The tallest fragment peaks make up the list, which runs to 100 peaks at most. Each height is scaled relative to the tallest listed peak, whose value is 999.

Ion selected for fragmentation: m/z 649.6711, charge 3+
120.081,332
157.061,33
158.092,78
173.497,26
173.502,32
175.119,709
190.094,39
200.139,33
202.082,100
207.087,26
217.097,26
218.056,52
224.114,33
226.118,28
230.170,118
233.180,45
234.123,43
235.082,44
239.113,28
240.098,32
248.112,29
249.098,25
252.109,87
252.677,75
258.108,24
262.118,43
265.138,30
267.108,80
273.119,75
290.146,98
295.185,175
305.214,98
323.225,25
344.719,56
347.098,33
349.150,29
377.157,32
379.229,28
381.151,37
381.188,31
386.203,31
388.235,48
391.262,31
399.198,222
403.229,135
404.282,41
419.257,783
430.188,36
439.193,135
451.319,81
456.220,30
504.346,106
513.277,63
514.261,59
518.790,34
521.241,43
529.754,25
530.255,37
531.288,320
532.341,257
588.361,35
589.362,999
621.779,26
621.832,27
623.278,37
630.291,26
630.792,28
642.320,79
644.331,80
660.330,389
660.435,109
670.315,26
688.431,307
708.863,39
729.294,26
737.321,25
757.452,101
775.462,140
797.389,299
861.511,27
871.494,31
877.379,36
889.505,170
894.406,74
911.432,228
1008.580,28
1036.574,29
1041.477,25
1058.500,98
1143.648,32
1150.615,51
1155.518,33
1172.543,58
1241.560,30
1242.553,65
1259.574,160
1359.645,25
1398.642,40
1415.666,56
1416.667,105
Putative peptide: [+304.2071]-NIGVSNFNHEQLDR
Confidence in the match: confident
Elemental formula: C77[13C]7H132N24[15N]2O27; Monoisotopic mass: 1945.9931 Da; Error: -0.8 ppm; Explained intensity: 81%; Bond coverage: 13 of 13; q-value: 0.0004; Measured neutral mass: 1945.991 Da; Order taken from the database: none
Annotation:
- b3, 589.362
- b1, 419.257
- y1, 175.119
- y5, 660.330
- imm(F), 120.081
- y4, 531.288
- b4, 688.431
- y6, 797.389
- b2, 532.341
- y7, 911.432
- y6++, 399.198
- b6, 889.505
- y10, 1259.574
- b5, 775.462
- y3, 403.229
- a4, 660.435
- a2, 504.346
- b5-H2O, 757.452
- SN internal, 202.082
- y2, 290.146
- whole tag, 305.214
- y8, 1058.500
- NH internal, 252.109
- HE internal, 267.108
- y5-H2O, 642.320
- y1-NH3, 158.092
- y2-NH3, 273.119
- y7-NH3, 894.406
- y10-NH3, 1242.553
- y4-H2O, 513.277
- y4-NH3, 514.261
- y9, 1172.543
- y12, 1415.666
- b8, 1150.615
- NF-CO internal, 234.123
- NF internal, 262.118
- y8-NH3++, 521.241
- y12-NH3, 1398.642
- b10++, 708.863
- NHE internal, 381.151
- NH-CO internal, 224.114
- y9-NH3, 1155.518
- EQ-H2O internal, 240.098
- a1, 391.262
- b6-H2O, 871.494
- y3-NH3, 386.203
- y7++, 456.220
- y10-H2O, 1241.560
- b7, 1036.574
- SNF internal, 349.150
- a7, 1008.580
- y10++ iso1, 630.792
- HE-CO internal, 239.113
- a6, 861.511
- y10-NH3++, 621.779
- y10++, 630.291
- HE-H2O internal, 249.098
- y8++, 529.754
- y8-NH3, 1041.477
- EQ internal, 258.108

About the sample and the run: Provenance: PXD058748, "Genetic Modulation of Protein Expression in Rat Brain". The biological source of the sample is Rattus norvegicus. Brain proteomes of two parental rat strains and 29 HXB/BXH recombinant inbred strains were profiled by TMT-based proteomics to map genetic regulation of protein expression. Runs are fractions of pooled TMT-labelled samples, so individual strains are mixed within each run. Conditions of this sample: material: whole brain. The digestion used trypsin. Tandem mass spectra were obtained on Orbitrap Fusion by means of HCD fragmentation.